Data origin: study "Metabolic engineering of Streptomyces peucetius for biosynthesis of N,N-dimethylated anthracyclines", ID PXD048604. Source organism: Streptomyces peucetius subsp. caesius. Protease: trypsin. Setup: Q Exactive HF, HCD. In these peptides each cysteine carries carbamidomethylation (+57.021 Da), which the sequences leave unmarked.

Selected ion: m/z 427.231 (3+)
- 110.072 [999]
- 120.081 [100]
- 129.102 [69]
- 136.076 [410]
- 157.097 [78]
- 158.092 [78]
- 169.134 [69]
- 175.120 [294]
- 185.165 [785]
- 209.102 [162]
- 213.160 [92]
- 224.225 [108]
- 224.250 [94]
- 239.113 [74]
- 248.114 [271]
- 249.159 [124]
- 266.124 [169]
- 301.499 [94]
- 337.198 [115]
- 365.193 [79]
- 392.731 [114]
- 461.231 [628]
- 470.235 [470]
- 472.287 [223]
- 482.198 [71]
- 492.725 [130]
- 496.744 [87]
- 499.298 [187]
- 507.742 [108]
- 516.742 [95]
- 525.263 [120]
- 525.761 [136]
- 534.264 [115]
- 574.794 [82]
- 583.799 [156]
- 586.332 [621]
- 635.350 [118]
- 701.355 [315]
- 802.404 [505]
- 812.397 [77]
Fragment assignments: 175.120 = y1 +R, 499.298 = y4 +PNL, 586.332 = y5 +S, 701.355 = y6 +D, 802.404 = y7 +T, 470.235 = y8 2+ +H, 534.264 = y10 2+ +GA, 583.799 = y11 2+ +V, 213.160 = b2 +IV, 496.744 = b10 2+, 158.092 = y1-NH3, 461.231 = y8-H2O 2+, 525.263 = y10-H2O 2+, 574.794 = y11-H2O 2+, 185.165 = a2, 129.102 = internal VG-CO, 157.097 = internal VG, 209.102 = internal AH, 239.113 = internal HT, 266.124 = internal GAH, 365.193 = internal VGAH, 110.072 = Imm-H, 525.761 = y10-H2O 2+ isotope
Candidate: IVGAHTDSPNLR
Reliability: 99%
Modifications: none
Elemental formula: C54H90N18O18
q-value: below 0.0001
Protein: Probable M18 family aminopeptidase 2 (apeB, A0ABY6IBN5)
Position in protein: 83-94
Species: Streptomyces peucetius